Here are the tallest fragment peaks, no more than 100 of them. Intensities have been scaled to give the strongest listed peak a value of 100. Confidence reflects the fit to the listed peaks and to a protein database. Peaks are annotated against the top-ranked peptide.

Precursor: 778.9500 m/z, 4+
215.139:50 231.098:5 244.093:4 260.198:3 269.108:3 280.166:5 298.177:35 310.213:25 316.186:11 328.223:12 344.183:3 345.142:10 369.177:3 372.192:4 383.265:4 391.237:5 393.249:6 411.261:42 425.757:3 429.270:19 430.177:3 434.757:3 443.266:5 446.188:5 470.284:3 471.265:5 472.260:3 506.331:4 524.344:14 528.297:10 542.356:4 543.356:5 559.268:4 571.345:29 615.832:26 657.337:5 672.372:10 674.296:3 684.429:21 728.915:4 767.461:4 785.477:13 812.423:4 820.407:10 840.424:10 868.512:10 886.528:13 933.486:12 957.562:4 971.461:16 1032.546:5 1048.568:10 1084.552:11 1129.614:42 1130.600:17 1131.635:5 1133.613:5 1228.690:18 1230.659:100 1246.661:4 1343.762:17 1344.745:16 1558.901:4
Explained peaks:
mz,ion
215.139,int(LT)
231.098,int(TE)
244.093,int(AGD)
260.198,y2
269.108,int(HM)
280.166,int(PTV-H2O)
298.177,int(PTV)
310.213,int(ILT-H2O)
316.186,int(LTT)
328.223,int(ILT)
344.183,int(TEI)
345.142,int(TAGD)
391.237,y3
393.249,b7 2+
411.261,int(IPTV)
429.270,int(ILTT)
434.757,b8-H2O 2+
470.284,b9-H2O 2+
528.297,y4
571.345,b5
615.832,y10 2+
657.337,y5
672.372,y11 2+
684.429,b6
728.915,y12 2+
767.461,b7-H2O
785.477,b7
820.407,y6
868.512,b8-H2O
886.528,b8
933.486,y7
957.562,b9
1032.546,y8
1129.614,b11
1133.613,y9
1228.690,b12
1230.659,y10
Best hit: KVTEILTTAGDVITLTIIPTVIYEHMIK, secure, 99%
Modified residues: none | Monoisotopic mass: 3111.7505 Da | Backbone bonds with an ion: 18 of 27 | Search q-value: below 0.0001 | Taxon: Mus musculus

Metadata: Origin (species): Mus musculus. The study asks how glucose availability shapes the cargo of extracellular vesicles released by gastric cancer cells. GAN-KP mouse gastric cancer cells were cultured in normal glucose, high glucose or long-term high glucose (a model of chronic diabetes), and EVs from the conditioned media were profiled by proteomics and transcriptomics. Digest: trypsin. For these measurements the instrument was Q Exactive.